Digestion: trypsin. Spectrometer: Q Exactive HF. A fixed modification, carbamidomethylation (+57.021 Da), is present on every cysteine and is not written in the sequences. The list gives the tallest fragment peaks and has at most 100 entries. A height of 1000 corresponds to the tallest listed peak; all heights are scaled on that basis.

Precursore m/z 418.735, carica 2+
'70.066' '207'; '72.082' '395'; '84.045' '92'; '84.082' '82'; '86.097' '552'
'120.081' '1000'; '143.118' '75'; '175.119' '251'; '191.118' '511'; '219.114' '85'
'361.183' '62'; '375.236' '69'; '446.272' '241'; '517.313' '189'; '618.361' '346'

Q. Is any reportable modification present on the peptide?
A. No modifications to list.

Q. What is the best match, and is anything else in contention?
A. AFTAALSR [confident, 99%]

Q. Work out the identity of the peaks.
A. y1 (175.12); y3 (375.24); y4 (446.27); y5 (517.31); y6 (618.36); b2 (219.11); a2 (191.12); imm. L/I (86.10); imm. F (120.08)